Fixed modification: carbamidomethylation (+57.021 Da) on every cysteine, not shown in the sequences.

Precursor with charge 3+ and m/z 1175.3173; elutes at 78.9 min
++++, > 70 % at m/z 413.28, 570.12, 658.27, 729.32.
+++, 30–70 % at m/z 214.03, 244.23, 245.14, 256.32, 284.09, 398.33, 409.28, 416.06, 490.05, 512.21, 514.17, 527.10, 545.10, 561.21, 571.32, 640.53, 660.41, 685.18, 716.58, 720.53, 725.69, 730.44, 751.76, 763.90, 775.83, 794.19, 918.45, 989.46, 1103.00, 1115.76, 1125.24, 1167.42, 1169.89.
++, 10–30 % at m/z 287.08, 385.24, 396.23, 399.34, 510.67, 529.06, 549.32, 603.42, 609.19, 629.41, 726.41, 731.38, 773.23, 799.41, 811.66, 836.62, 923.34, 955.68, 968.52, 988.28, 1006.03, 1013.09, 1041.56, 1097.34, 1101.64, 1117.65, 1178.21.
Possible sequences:
- KIDTSLAPASAYLGILGMTGLTAYFGLLDIGRPK [probable]
Precursor mass error: +4.0 ppm | Share of listed intensity explained: 25% | Source protein: Putative NADP-dependent oxidoreductase YfmJ (yfmJ, O34812) | Residues: 111-144
Assignments: 244.23 [y2] | 570.12 [y5] | 685.18 [y6] | 968.52 [y9] | 1115.76 [y10] | 955.68 [y18²⁺] | 1097.34 [y21²⁺] | 545.10 [b5] | 658.27 [b6] | 729.32 [b7] | 836.62 [b17²⁺] | 214.03 [a2] | 730.44 [b7 13C]

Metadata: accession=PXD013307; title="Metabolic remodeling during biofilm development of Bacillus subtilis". Derived from Bacillus subtilis subsp. subtilis NCIB 3610 = ATCC 6051 = DSM 10. Experimental condition: strain: NCIB 3610; material: pellicle biofilm cells; time: 28 h. Digestion of the proteins employed trypsin. Ions fragmented via HCD. The fragment scans are low resolution (about ±0.5 m/z).